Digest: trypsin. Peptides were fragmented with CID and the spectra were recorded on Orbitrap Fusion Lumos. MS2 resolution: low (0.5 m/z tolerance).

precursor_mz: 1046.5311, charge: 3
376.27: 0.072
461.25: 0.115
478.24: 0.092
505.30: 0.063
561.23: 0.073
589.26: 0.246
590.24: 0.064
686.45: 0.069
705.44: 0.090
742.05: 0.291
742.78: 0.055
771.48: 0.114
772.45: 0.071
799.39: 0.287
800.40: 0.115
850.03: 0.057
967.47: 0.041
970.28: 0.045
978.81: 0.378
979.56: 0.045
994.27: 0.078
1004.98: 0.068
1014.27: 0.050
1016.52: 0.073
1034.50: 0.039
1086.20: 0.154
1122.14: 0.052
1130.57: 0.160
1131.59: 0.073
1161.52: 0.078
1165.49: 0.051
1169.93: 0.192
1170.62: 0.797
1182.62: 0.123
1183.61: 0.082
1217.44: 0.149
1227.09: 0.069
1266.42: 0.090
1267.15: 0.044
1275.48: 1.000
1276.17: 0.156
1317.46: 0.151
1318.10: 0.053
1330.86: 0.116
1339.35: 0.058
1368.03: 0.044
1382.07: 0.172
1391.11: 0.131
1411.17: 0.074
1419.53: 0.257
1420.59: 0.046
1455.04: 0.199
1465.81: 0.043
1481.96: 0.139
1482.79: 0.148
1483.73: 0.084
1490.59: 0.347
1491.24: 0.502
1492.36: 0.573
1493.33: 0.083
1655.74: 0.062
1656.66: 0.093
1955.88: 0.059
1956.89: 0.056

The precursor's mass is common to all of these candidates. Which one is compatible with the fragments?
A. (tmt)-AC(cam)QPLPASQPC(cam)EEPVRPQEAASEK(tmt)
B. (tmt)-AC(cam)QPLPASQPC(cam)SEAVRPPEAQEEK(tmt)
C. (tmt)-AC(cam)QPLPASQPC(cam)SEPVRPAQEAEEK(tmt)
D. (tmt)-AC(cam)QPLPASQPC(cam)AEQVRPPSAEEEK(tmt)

Choice C ((tmt)-AC(cam)QPLPASQPC(cam)SEPVRPAQEAEEK(tmt)). For the b and y ions, the match counts are 19 for A, 22 for B, 26 for C and 19 for D.

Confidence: very strong, 99%
Annotation:
y1 376.27
y2 505.30
y4 705.44
y8 1130.57
y11 1482.79
y13++ 850.03
y15 1955.88
y15++ 978.81
y17++ 1086.20
y19++ 1169.93
y20++ 1227.09
y21++ 1275.48
y22++ 1339.35
y23++ 1419.53
b2 461.25
b3 589.26
b4 686.45
b5 799.39
b7 967.47
b9 1182.62
b13 1655.74
b16++ 1004.98
b22++ 1317.46
b23++ 1382.07
y7-NH3 1016.52
y11-NH3 1465.81
b9-NH3 1165.49
a5 771.48
y11++ or y18-H2O+++ 742.05
b20++ or y20-H2O++ 1217.44
b3 13C 590.24
b5 13C 800.40
y8 13C 1131.59
b9 13C 1183.61
y11 13C 1483.73
y15 13C 1956.89